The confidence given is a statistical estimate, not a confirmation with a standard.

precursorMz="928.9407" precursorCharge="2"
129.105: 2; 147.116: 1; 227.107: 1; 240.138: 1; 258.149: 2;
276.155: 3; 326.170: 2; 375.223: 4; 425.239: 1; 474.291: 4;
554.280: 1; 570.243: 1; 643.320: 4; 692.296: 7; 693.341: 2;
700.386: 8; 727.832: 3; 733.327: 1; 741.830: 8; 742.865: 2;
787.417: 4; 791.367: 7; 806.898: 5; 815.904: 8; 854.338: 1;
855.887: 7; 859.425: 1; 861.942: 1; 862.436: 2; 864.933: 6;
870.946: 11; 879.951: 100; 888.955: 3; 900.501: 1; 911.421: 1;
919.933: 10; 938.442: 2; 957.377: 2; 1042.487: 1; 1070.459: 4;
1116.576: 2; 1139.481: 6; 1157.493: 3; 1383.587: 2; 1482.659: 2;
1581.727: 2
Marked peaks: {"276.155": "y2", "375.223": "y3", "474.291": "y4", "700.386": "y6", "787.417": "y7", "900.501": "y8", "1116.576": "y10", "957.377": "b8", "1070.459": "b9", "1157.493": "b10", "1383.587": "b12", "692.296": "b12^2+", "1482.659": "b13", "741.830": "b13^2+", "1581.727": "b14", "791.367": "b14^2+", "855.887": "b15^2+", "129.105": "y1-H2O", "258.149": "y2-H2O", "643.320": "b6-H3PO4", "1139.481": "b10-H2O", "570.243": "b10-H2O^2+", "806.898": "b15-H3PO4^2+", "879.951": "precursor-H3PO4^2+", "919.933": "precursor-H2O^2+", "227.107": "int. PE", "326.170": "int. PEV", "425.239": "int. PEVV", "554.280": "int. PEVVE"}
Suggested sequence: SSRRSS[+79.9663]SELSPEVVEK
Est. probability: 40%
Lower-ranked matches: SSRRS[+79.9663]SSELSPEVVEK, 25%; SS[+79.9663]RRSSSELSPEVVEK, 25%; S[+79.9663]SRRSSSELSPEVVEK, 5%
Source protein: Serine/arginine repetitive matrix protein 2 (Srrm2, Q8BTI8)

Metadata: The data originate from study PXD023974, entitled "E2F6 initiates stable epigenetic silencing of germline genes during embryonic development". Origin (species): Mus musculus. Recorded for this sample: strain: E14TG2a embryonic stem cells; material: nuclear extract; genotype: 3xHA-E2F6 expressing; treatment: anti-HA immunoprecipitation. Instrument | Q Exactive Plus.